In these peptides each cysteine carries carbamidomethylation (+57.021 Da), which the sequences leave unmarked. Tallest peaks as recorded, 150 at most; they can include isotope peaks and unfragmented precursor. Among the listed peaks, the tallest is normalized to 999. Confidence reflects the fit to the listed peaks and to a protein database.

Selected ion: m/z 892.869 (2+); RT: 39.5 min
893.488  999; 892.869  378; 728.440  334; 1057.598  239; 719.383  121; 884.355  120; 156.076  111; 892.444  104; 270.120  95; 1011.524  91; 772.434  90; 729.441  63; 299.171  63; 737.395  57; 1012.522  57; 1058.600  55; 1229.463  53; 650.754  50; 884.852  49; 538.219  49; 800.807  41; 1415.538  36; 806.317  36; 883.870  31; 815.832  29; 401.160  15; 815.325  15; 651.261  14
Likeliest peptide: ALNADAGGGHDHMHMNH, confident, 99%
Calculated monoisotopic mass: 1783.7267 Da; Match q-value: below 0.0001; Source protein: Transporter (PP_2380, Q88KB0); Residues: 144-160; Species: Pseudomonas putida; Measured neutral mass: 1783.723 Da; Residues whose order the peaks leave open: A1-L2, G7-D11, H12-M13
Labelled peaks: 156.08 = y1, 270.12 = y2, 299.17 = b3, 401.16 = y3, 538.22 = y4, 650.75 = y12^2, 651.26 = y12^2 isotope, 800.81 = y15^2, 806.32 = y6, 815.33 = b16^2, 815.83 = b16^2 isotope, 883.87 = p-H2O^2, 884.36 = p-NH3^2, 884.85 = p-NH3^2 isotope, 892.87 = p^2, 1229.46 = y11, 1415.54 = y13

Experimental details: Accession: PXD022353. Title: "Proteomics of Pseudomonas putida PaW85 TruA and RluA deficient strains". organism=Pseudomonas putida KT2440. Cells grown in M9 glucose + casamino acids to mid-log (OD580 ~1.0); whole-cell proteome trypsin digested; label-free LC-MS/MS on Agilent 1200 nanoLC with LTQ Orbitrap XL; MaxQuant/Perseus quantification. Sample conditions: strain: PaW85 (KT2440 isogenic); material: whole cells; genotype: rluA deletion; medium: M9 glucose + casamino acids; time: mid-log phase. The digesting enzyme was trypsin. MS used: LTQ Orbitrap XL.